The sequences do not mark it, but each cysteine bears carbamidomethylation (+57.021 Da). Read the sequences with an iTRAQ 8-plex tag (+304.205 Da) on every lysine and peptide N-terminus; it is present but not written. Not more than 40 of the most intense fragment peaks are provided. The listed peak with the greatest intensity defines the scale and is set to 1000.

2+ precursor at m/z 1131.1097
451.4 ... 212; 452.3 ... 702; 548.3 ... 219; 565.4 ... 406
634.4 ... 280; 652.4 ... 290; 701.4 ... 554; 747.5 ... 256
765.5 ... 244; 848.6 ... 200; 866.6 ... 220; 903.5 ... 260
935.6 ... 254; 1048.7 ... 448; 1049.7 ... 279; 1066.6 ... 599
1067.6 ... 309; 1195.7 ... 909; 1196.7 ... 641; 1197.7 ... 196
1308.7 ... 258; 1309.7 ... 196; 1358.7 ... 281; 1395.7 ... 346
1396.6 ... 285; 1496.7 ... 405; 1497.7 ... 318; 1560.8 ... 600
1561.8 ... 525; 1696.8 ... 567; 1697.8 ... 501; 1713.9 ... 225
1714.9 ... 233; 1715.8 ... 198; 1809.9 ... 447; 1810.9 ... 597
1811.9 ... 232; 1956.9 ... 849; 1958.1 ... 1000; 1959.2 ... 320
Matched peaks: 451.4 is y1, 452.3 is b1, 548.3 is b2-17, 565.4 is b2, 634.4 is b3-18, 652.4 is b3, 701.4 is y3, 747.5 is b4-18, 765.5 is b4, 848.6 is b5-18, 866.6 is b5, 903.5 is y5, 935.6 is b6-18, 1048.7 is b7-18, 1049.7 is b7-18 M+1, 1066.6 is y6 or b7, 1195.7 is y7 or b8, 1308.7 is y8, 1309.7 is y8 M+1, 1358.7 is b9, 1395.7 is y9, 1396.6 is y9 M+1, 1496.7 is y10, 1497.7 is y10 M+1, 1560.8 is b11, 1561.8 is b11 M+1, 1696.8 is y12, 1697.8 is y12 M+1, 1809.9 is y13, 1810.9 is b13, 1811.9 is b13 M+1
Peptide: FISLTSLEYSDYSK, probability 0.99
PTMs: only the fixed ones
Elemental formula: C90[13C]14H161N21[15N]2O32
Calculated mass: 2260.2088 Da
Precursor error: -1.8 ppm
Intensity explained: 75%
Cleavages seen: 9 of 13
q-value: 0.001
Neutral mass: 2260.205 Da
Residues the ladder does not order: L7-Y9, S10-D11, Y12-S13

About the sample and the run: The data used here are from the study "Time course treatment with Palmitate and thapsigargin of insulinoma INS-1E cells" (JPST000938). Origin (species): Rattus rattus. Digestion: trypsin. Instrument = LTQ Orbitrap Velos; fragmentation = CID. Fragment masses are of low resolution, good to about 0.5 m/z.